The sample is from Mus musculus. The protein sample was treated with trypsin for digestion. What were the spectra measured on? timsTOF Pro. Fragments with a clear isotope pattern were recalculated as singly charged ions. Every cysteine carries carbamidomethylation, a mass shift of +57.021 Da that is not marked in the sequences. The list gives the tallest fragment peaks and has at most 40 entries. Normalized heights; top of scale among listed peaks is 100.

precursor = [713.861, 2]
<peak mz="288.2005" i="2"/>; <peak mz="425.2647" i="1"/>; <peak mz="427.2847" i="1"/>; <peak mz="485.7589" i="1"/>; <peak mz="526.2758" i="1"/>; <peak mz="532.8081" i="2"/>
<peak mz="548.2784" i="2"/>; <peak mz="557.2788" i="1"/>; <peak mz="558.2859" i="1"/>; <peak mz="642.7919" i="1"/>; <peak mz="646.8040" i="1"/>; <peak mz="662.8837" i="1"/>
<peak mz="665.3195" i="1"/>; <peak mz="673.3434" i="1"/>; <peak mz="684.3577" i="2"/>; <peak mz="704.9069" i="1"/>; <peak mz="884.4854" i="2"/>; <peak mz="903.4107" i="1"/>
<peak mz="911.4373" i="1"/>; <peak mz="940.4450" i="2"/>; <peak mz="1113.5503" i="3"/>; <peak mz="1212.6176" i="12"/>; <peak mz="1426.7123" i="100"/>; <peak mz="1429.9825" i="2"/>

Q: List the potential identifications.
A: VDVGGDK(lac)CVHLR, highly likely

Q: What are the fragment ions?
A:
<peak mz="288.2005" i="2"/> y2; <peak mz="425.2647" i="1"/> y3; <peak mz="427.2847" i="1"/> n/a; <peak mz="485.7589" i="1"/> n/a; <peak mz="526.2758" i="1"/> n/a; <peak mz="532.8081" i="2"/> n/a
<peak mz="548.2784" i="2"/> y9-H2O 2+; <peak mz="557.2788" i="1"/> y9 2+; <peak mz="558.2859" i="1"/> n/a; <peak mz="642.7919" i="1"/> n/a; <peak mz="646.8040" i="1"/> n/a; <peak mz="662.8837" i="1"/> n/a
<peak mz="665.3195" i="1"/> n/a; <peak mz="673.3434" i="1"/> n/a; <peak mz="684.3577" i="2"/> y5; <peak mz="704.9069" i="1"/> n/a; <peak mz="884.4854" i="2"/> y6; <peak mz="903.4107" i="1"/> n/a
<peak mz="911.4373" i="1"/> n/a; <peak mz="940.4450" i="2"/> n/a; <peak mz="1113.5503" i="3"/> y9; <peak mz="1212.6176" i="12"/> y10; <peak mz="1426.7123" i="100"/> precursor; <peak mz="1429.9825" i="2"/> n/a